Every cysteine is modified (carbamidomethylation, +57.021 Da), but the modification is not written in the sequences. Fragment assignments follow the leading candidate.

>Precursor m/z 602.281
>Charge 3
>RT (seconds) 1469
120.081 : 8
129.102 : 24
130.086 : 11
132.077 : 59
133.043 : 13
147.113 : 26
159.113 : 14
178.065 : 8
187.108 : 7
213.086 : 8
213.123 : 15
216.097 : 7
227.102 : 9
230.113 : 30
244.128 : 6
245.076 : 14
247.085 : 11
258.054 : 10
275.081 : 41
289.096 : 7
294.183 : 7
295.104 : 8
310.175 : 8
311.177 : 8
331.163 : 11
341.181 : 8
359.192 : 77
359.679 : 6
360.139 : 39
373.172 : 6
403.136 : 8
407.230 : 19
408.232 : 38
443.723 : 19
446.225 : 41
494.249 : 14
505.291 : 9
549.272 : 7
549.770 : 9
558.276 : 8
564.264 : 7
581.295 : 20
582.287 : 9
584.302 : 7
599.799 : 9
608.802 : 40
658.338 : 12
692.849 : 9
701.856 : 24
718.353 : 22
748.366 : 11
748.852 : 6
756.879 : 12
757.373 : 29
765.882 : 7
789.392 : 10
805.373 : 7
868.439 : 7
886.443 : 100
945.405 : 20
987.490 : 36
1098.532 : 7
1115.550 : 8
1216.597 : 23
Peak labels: 147.113 y1 +K, 294.183 y2 +F, 581.295 y5 +GET, 718.353 y6 +H, 359.679 y6++, 789.392 y7 +A, 886.443 y8 +P, 443.723 y8++, 987.490 y9 +T, 494.249 y9++, 1115.550 y10 +Q, 558.276 y10++, 1216.597 y11 +T, 608.802 y11++, 658.338 y12++ +V, 701.856 y13++ +S, 765.882 y14++ +Q, 275.081 b2 +NC, 403.136 b3 +Q, 129.102 y1-H2O, 130.086 y1-NH3, 564.264 y5-NH3, 868.439 y8-H2O, 1098.532 y10-NH3, 549.272 y10-H2O++, 549.770 y10-NH3++, 599.799 y11-H2O++, 692.849 y13-H2O++, 756.879 y14-H2O++, 757.373 y14-NH3++, 258.054 b2-NH3, 247.085 a2, 159.113 internal-SV-CO, 187.108 internal-SV, 216.097 internal-QS, 230.113 internal-TQ, 289.096 internal-CQ, 331.163 internal-TQT, 120.081 F immonium, 133.043 C(cam) immonium
Rank 1: NCQSVTQTPAHGETFK
Reliability: confident
PTMs: only the fixed ones
Chemical formula: C75H117N23O27S
Calculated monoisotopic mass: 1803.8210 Da
Explained intensity: 61%
Backbone bonds with an ion: 12 of 15
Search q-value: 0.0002
From protein: hydroxyacylglutathione hydrolase (AO090120000408, Q2U626)
Residues: 88-103

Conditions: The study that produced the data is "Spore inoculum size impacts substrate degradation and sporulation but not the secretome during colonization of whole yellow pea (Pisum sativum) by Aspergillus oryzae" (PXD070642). Species in the dataset: Lathyrus oleraceus and Aspergillus oryzae RIB40. Sample conditions: material: aqueous extract of colonized pea; time: 7 days; medium: whole yellow pea (solid-state fermentation). Cleavage enzyme: trypsin. Data were collected on Orbitrap Exploris 480.